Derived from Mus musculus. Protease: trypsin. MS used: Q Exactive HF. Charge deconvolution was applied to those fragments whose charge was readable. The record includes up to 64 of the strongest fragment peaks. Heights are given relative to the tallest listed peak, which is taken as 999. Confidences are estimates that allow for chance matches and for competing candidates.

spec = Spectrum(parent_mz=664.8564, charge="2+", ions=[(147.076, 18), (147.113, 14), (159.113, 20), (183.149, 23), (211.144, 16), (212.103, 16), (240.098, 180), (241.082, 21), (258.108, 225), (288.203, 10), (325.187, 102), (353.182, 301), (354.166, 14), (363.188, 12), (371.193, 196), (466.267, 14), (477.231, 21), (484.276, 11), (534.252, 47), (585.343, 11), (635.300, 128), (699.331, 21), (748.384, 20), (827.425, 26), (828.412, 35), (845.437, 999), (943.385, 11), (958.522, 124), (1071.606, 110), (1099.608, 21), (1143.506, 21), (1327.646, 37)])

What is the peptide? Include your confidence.
  EQLLPITGNSEK - 0.99

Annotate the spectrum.
147.113 y1, 183.149 LP-CO internal, 211.144 LP internal, 240.098 b2-H2O, 241.082 b2-NH3, 258.108 b2, 353.182 b3-H2O, 354.166 b3-NH3, 363.188 y3, 371.193 b3, 466.267 b4-H2O, 477.231 y4, 484.276 b4, 534.252 y5, 635.300 y6, 748.384 y7, 827.425 y8-H2O, 828.412 y8-NH3, 845.437 y8, 958.522 y9, 1071.606 y10

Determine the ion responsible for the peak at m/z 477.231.
That's y4 at m/z 477.231, in other words the last 4 residues (NSEK), charge 1+.

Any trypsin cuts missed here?
None were missed.